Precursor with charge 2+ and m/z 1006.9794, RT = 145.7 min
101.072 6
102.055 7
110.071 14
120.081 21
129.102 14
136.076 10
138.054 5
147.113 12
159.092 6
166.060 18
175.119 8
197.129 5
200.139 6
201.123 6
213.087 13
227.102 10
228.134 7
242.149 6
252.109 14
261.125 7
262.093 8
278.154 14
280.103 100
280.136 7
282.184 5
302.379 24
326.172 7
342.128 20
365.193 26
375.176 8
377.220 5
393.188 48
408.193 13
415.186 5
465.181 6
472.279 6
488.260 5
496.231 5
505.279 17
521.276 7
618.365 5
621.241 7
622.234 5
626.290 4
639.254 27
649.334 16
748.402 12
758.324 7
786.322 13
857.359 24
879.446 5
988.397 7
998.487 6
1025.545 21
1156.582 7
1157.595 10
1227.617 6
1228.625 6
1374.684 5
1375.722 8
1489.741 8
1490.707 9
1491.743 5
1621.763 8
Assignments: [(147.113, "y1 +K"), (278.154, "y2 +M"), (377.220, "y3 +V"), (505.279, "y4 +Q"), (618.365, "y5 +I"), (1025.545, "y8 +PYF"), (1156.582, "y9 +M"), (1227.617, "y10 +A"), (1374.684, "y11 +F"), (166.060, "b1 +[Formyl]-H"), (280.103, "b2 +N"), (393.188, "b3 +I"), (639.254, "b5 +MD"), (786.322, "b6 +F"), (857.359, "b7 +A"), (988.397, "b8 +M"), (129.102, "y1-H2O"), (261.125, "y2-NH3"), (748.402, "y6-NH3"), (262.093, "b2-H2O"), (375.176, "b3-H2O"), (621.241, "b5-H2O"), (622.234, "b5-NH3"), (252.109, "a2"), (365.193, "a3"), (758.324, "a6"), (200.139, "internal NI-CO"), (228.134, "internal NI"), (242.149, "internal IQ"), (408.193, "internal PYF"), (465.181, "internal MDFA"), (521.276, "internal PYFI"), (649.334, "internal PYFIQ"), (101.072, "Imm-Q"), (110.071, "Imm-H"), (120.081, "Imm-F"), (136.076, "Imm-Y"), (1228.625, "y10 M+1")]
Plausible peptides:
1) [Formyl]-HNIMDFAMPYFIQVMK (0.90)
Mods: formylation on the N-terminus
Chemical formula: C93H137N21O23S3
Mass error: +4.2 ppm
Intensity explained: 73%
Neutral mass: 2011.944 Da
Residues whose order the peaks leave open: M4-D5, P9-F11

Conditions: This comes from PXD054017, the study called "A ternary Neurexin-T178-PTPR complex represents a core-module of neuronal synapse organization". Species in the dataset: Mus musculus and Rattus norvegicus. Sample details: material: brain membrane fraction; treatment: none (input membranes); method: Q Exactive HF-X, HCD top25. Proteins were subjected to digestion with trypsin. The method of fragmentation was HCD.